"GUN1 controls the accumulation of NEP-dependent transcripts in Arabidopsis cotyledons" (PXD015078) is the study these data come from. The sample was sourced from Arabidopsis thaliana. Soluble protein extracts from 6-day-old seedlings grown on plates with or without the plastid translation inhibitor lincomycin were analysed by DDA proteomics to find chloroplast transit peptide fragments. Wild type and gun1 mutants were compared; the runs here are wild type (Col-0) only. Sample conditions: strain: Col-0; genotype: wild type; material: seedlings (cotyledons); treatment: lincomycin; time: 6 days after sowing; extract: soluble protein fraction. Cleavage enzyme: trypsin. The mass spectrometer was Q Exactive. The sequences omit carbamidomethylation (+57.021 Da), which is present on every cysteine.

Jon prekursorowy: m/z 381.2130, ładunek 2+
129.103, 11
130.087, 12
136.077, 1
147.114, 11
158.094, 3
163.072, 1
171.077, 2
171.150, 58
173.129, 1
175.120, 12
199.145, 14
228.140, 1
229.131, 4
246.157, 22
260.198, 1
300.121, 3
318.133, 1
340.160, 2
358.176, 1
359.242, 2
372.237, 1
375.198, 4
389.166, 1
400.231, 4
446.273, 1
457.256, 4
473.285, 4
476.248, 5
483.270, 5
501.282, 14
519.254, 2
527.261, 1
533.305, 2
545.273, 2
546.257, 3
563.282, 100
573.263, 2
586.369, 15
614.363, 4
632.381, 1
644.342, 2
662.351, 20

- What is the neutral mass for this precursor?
  Neutral mass = 2 × (m/z − 1.00728) = 760.411 Da.

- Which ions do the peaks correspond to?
  y1 175.120, y2 246.157, y3 375.198, y4 476.248, y5 563.282, y6 662.351, b2 199.145, y1-NH3 158.094, y2-NH3 229.131, y3-NH3 358.176, y5-H2O 545.273, y5-NH3 546.257, y6-H2O 644.342, a2 171.150, internal STE-H2O 300.121, internal STE 318.133, internal STEA 389.166

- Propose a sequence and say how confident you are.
  VVSTEAR - 99%

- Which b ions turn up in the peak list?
  b2.

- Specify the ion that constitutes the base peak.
  The ion at m/z 563.282 is y5, corresponding to the last 5 residues (STEAR), charge 1+.

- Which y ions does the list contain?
  y1, y2, y3, y4, y5 and y6.